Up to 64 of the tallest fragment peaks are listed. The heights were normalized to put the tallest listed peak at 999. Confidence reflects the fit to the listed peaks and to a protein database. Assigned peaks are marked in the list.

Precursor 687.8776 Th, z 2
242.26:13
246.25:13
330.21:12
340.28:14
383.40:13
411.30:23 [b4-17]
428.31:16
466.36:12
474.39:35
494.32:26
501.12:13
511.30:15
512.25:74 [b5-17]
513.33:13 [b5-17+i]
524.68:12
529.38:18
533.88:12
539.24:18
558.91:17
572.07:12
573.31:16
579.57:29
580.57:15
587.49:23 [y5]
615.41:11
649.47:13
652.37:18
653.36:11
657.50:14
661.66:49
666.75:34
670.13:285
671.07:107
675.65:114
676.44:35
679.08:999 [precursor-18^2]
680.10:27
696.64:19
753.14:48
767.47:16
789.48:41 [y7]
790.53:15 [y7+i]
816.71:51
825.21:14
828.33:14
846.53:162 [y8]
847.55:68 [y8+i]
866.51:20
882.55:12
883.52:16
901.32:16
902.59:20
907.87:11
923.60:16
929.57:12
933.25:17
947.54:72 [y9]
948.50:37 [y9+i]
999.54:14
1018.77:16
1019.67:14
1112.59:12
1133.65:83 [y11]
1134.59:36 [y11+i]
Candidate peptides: {"QIDATGTTLDIVK": "confident, 99%"}
Formula: C59H103N15O22
Monoisotopic mass: 1373.7402 Da
Matched intensity: 54%
Bonds covered: 5 of 12
Neutral mass: 1373.741 Da
Order not shown by the fragments: Q1-I2, D3-A4, L9-K13

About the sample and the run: The study covers Bathymodiolus thermophilus and Bathymodiolus azoricus. Proteins were cut into peptides with trypsin. Fragment tolerance: 0.5 m/z.